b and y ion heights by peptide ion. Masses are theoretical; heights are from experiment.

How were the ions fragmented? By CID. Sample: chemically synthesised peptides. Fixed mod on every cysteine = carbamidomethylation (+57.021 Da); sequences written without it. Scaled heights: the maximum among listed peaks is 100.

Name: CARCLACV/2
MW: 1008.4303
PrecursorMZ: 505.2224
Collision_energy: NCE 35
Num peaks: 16
232.0750 6 b2+
278.1169 25 y2+
331.1491 1 b5++
349.1540 7 y3+
366.6676 4 b6++
388.1761 3 b3+
425.2071 1 y7++
446.6830 100 b7++
462.2381 1 y4+
548.2068 1 b4+
622.2687 1 y5+
661.2908 13 b5+
732.3280 46 b6+
778.3698 3 y6+
849.4070 1 y7+
892.3586 3 b7+

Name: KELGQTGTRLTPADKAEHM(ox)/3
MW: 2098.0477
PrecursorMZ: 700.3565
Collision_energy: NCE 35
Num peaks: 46
252.0996 1 y4++
258.1448 3 b2+
303.1122 10 y2+
316.1471 2 y5++
329.1819 4 b6++
357.6927 1 b7++
371.2289 6 b3+
408.2165 1 b8++
409.1791 3 y7++
428.2504 4 b4+
432.1548 2 y3+
457.7055 10 y8++
486.2671 4 b9++
503.1919 8 y4+
508.2293 1 y9++
542.8091 6 b10++
556.3090 3 b5+
593.3329 40 b11++
631.2868 28 y5+
642.8219 7 y11++
657.3566 13 b6+
677.3779 12 b13++
714.3781 2 b7+
721.8564 7 y13++
734.8914 42 b14++
746.3138 2 y6+
772.3803 22 y14++
798.9388 10 b15++
815.4258 6 b8+
817.3509 4 y7+
834.4574 7 b16++
836.4096 10 y15++
864.9203 21 y16++
898.9787 33 b17++
914.4036 33 y8+
921.4623 98 y17++
967.5081 58 b18++
971.5269 2 b9+
985.9836 100 y18++
1015.4513 3 y9+
1084.6110 2 b10+
1128.5354 2 y10+
1185.6586 3 b11+
1353.7485 1 b13+
1385.6842 1 y12+
1442.7057 1 y13+

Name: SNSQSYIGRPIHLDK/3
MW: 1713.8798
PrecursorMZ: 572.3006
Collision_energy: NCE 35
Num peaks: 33
188.1155 1 y3++
202.0822 7 b2+
256.6450 1 y4++
262.1397 1 y2+
289.1143 3 b3+
313.1870 1 y5++
361.7134 1 y6++
375.2238 1 y3+
417.1729 1 b4+
439.7640 2 y7++
468.2747 9 y8++
497.2411 3 b9++
504.2049 1 b5+
512.2827 1 y4+
524.8167 8 y9++
545.7675 1 b10++
602.3094 1 b11++
606.3484 13 y10++
625.3668 2 y5+
649.8644 51 y11++
667.2682 1 b6+
670.8389 2 b12++
713.8937 36 y12++
722.4196 5 y6+
727.3810 1 b13++
757.4097 100 y13++
780.3522 1 b7+
814.4312 2 y14++
837.3737 1 b8+
878.5207 1 y7+
935.5421 1 y8+
993.4749 1 b9+
1298.7216 1 y11+

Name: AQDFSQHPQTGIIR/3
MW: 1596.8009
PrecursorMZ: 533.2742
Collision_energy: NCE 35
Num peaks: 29
175.1190 1 y1+
200.1030 10 b2+
201.1472 1 y3++
280.1818 1 y5++
288.2030 1 y2+
315.1299 5 b3+
344.2110 1 y6++
392.7374 3 y7++
401.2871 1 y3+
407.6776 1 b7++
456.2039 1 b8++
458.3085 1 y4+
461.2669 3 y8++
462.1983 2 b4+
520.2332 1 b9++
525.2961 1 y9++
549.2303 1 b5+
559.3562 1 y5+
568.8122 12 y10++
599.2678 1 b11++
642.3464 20 y11++
655.8098 1 b12++
677.2889 1 b6+
699.8599 100 y12++
712.3519 1 b13++
763.8892 1 y13++
784.4676 2 y7+
814.3478 1 b7+
921.5265 1 y8+

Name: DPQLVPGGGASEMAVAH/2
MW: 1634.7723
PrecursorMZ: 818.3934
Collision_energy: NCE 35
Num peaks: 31
326.1823 1 y3+
341.1456 4 b3+
397.2194 1 y4+
408.1895 1 y8++
454.2296 16 b4+
493.7216 1 y11++
528.2599 1 y5+
542.2480 1 y12++
553.2980 53 b5+
591.7822 1 y13++
650.3508 1 b6+
657.3025 1 y6+
707.3723 1 b7+
712.3536 2 y15++
744.3345 1 y7+
760.8799 2 y16++
764.3937 1 b8+
872.3931 1 y9+
892.4523 1 b10+
929.4146 1 y10+
979.4843 1 b11+
986.4360 1 y11+
1083.4888 100 y12+
1108.5270 1 b12+
1182.5571 10 y13+
1239.5674 1 b13+
1295.6412 1 y14+
1310.6045 1 b14+
1409.6730 1 b15+
1423.6998 1 y15+
1480.7101 1 b16+

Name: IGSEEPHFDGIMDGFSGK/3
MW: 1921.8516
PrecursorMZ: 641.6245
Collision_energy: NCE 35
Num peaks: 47
204.1343 1 y2+
219.6210 1 y4++
248.1317 1 y5++
258.1448 1 b3+
291.1663 1 y3+
305.6452 1 y6++
371.1654 6 y7++
375.6745 1 b7++
387.1874 1 b4+
427.7075 1 y8++
438.2347 1 y4+
449.2087 2 b8++
456.2182 1 y9++
495.2562 11 y5+
506.7222 3 b9++
513.7317 1 y10++
516.2300 4 b5+
535.2329 2 b10++
587.2659 4 y11++
591.7749 6 b11++
610.2831 13 y6+
613.2828 7 b6+
655.7953 4 y12++
657.2952 1 b12++
704.3217 38 y13++
714.8087 4 b13++
741.3236 17 y7+
743.3194 1 b14++
750.3417 2 b7+
768.8430 10 y14++
816.8536 1 b15++
833.3643 10 y15++
854.4077 3 y8+
860.3696 1 b16++
876.8803 76 y16++
888.8803 2 b17++
897.4101 7 b8+
905.3911 100 y17++
911.4291 6 y9+
1012.4371 1 b9+
1026.4561 4 y10+
1069.4585 2 b10+
1173.5245 3 y11+
1182.5426 2 b11+
1310.5834 1 y12+
1407.6361 1 y13+
1536.6787 1 y14+

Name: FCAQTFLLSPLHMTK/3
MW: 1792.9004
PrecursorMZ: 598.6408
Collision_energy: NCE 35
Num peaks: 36
190.1041 1 y3++
248.1605 1 y2+
258.6336 1 y4++
308.1064 10 b2+
315.1756 1 y5++
363.7020 6 y6++
379.1435 4 b3+
379.2010 4 y3+
407.2180 7 y7++
463.7600 5 y8++
507.2020 1 b4+
516.2599 3 y4+
520.3021 4 y9++
608.2497 2 b5+
629.3439 2 y5+
644.3601 5 y11++
708.3607 10 b12++
708.3894 10 y12++
726.3967 23 y6+
743.9080 100 y13++
755.3181 9 b6+
773.8809 1 b13++
813.4287 22 y7+
823.9233 21 y14++
824.4047 21 b14++
868.4022 10 b7+
926.5128 11 y8+
981.4863 2 b8+
1039.5969 3 y9+
1068.5183 1 b9+
1165.5710 1 b10+
1186.6653 1 y10+
1278.6552 1 b11+
1287.7130 1 y11+
1415.7140 1 b12+
1415.7715 1 y12+